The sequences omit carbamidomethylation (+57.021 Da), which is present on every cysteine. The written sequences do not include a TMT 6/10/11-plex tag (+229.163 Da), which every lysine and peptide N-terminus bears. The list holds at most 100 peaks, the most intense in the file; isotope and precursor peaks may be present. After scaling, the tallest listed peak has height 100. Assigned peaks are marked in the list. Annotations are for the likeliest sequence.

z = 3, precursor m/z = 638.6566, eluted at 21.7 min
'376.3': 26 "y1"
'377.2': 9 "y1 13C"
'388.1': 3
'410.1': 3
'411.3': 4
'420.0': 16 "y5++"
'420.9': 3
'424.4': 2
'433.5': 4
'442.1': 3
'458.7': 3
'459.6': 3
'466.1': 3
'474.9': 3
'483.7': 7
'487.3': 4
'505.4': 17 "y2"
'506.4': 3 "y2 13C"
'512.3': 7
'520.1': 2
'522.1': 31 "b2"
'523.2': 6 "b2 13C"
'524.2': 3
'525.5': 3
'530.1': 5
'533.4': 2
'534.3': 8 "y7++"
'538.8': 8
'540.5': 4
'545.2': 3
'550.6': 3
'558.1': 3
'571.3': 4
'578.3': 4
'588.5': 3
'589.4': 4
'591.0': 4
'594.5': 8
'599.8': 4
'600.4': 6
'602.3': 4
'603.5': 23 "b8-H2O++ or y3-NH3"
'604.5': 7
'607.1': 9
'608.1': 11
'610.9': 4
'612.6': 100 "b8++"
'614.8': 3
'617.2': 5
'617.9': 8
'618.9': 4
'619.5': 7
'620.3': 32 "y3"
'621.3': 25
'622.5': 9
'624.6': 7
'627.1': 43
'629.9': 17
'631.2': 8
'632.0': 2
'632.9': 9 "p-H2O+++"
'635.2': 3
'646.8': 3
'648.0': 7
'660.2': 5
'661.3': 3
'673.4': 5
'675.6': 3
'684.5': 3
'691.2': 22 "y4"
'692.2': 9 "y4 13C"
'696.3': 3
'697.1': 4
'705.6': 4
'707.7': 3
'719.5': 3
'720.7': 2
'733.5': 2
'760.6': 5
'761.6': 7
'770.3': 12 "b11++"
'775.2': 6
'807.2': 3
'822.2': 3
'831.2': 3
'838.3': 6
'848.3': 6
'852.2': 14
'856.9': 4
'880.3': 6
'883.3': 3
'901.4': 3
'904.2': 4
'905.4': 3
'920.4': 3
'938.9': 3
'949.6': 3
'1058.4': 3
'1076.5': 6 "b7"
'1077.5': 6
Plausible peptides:
#1 YEIPDTQM[Oxidation]ADEK - near certain
Theoretical neutral mass: 1912.9494 Da; Precursor error: -0.7 ppm; Explained intensity: 42%; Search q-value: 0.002; Protein's organism: Homo sapiens; Order not fixed by the main ion series: Y1-E2, I3-D5, T6-Q7

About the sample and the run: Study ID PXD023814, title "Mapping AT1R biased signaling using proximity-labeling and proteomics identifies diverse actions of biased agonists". The sample derives from Homo sapiens. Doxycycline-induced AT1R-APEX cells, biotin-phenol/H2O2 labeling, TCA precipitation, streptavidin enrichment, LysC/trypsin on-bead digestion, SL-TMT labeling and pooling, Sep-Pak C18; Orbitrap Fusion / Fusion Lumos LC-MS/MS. Sample conditions: material: cells (streptavidin-enriched proximity-labeled proteins); genotype: doxycycline-inducible AT1R-APEX overexpression; extract: biotin-streptavidin enrichment; method: TMT multiplexed labeling, Orbitrap. Enzyme used for proteolysis: trypsin. Fragmentation mode: CID. The fragment scans are low resolution (about ±0.5 m/z).